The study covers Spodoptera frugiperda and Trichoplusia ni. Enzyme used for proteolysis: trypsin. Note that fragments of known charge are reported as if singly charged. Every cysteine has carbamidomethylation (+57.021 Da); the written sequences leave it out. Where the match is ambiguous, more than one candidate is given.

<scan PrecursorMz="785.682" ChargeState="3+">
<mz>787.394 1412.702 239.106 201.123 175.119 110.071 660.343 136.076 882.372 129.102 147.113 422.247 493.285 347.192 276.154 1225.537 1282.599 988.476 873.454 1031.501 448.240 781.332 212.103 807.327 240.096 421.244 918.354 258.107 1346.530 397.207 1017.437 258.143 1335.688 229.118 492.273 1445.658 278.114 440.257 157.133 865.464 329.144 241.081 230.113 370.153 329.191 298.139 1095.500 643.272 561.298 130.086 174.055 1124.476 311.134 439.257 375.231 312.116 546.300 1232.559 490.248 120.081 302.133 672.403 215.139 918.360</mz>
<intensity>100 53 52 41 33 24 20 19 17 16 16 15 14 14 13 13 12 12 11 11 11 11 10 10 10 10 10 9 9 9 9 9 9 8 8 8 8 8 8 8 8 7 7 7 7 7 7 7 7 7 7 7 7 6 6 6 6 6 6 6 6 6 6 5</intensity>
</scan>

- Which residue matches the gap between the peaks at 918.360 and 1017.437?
  The match is valine (V): gap 99.077, residue mass 99.068.

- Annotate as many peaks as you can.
  - 110.071: immonium H
- 136.076: immonium Y
- 175.119: y1
- 329.191: y3
- 370.153: b3
- 643.272: b5
- 781.332: y6
- 882.372: y7
- 918.360: b7
- 1017.437: b8
- 1124.476: y9
- 1225.537: y10

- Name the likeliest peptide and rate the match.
  TMHLCM[+15.9949]QVLTNQTCEYGPR
Est. probability: 99%

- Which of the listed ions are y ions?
  y1, y3, y6, y7, y9 and y10.

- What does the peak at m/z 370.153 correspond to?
  m/z 370.153 is labelled b3, which refers to the first 3 residues (TMH), charge 1+.